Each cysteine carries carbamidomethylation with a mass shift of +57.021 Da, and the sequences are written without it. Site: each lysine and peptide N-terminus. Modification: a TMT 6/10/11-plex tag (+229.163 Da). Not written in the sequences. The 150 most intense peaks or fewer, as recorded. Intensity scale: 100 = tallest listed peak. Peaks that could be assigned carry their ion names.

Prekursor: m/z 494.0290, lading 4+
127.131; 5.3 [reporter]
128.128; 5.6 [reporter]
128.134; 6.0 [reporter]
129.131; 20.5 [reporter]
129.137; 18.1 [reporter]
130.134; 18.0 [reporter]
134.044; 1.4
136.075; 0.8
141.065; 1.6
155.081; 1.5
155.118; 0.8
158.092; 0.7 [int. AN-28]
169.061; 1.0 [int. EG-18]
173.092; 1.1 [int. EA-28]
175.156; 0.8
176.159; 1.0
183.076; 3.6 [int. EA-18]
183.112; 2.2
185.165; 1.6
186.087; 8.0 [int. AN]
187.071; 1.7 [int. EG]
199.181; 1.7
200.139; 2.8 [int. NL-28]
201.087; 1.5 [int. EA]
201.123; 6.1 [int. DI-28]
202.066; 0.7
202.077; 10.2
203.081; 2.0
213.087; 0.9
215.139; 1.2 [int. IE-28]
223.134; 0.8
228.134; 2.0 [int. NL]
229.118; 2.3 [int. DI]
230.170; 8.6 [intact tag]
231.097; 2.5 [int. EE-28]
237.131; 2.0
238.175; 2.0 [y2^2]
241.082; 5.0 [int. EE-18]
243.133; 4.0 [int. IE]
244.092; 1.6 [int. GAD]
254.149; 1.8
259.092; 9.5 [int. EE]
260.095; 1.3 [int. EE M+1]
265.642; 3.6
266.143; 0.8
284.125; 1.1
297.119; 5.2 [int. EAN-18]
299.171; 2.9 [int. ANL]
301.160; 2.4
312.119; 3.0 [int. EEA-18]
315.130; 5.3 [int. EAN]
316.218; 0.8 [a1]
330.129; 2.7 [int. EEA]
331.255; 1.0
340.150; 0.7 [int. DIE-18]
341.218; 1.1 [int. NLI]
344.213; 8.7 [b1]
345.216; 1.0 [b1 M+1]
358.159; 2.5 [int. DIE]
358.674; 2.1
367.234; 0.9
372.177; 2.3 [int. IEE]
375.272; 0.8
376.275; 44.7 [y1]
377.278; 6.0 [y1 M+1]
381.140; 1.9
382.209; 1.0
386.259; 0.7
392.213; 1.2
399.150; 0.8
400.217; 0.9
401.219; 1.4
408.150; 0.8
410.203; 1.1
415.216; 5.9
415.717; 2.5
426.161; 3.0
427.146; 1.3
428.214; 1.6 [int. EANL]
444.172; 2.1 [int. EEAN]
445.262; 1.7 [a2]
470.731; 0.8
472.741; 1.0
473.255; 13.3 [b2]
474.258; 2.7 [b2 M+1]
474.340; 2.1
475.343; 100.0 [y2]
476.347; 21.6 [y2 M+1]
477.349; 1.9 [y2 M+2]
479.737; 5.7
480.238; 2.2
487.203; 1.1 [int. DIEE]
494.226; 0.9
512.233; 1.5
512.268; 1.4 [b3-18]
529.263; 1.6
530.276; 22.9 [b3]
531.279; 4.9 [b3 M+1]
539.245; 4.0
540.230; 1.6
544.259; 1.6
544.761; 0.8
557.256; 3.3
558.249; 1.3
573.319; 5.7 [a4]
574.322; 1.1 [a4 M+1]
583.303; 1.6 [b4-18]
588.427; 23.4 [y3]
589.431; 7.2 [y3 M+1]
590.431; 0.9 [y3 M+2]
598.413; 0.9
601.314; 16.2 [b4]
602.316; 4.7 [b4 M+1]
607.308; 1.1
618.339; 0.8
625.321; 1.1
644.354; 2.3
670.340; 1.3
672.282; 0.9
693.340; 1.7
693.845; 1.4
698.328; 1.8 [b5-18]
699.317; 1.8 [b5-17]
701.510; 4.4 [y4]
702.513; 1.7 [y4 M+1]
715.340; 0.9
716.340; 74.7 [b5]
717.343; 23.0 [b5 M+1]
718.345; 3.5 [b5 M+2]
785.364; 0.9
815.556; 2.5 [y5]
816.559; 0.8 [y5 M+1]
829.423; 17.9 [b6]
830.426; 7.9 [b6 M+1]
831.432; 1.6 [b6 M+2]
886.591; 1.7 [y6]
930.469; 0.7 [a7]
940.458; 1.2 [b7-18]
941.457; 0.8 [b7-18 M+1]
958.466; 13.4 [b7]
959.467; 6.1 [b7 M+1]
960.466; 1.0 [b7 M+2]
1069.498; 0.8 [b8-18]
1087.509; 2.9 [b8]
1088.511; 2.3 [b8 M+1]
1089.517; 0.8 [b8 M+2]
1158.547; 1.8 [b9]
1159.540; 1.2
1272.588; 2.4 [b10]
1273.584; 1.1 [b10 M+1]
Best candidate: NEGADIEEANLIVK, probability 0.99
Theoretical neutral mass: 1972.0883 Da
Mass error: -0.7 ppm
Matched intensity: 85%
Bonds covered: 13 of 13
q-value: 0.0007

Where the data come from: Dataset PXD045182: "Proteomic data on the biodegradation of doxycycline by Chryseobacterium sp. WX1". Sample origin: Chryseobacterium sp. P567. Proteins were digested with trypsin. Note that the data were acquired on Orbitrap Exploris 480 with HCD fragmentation.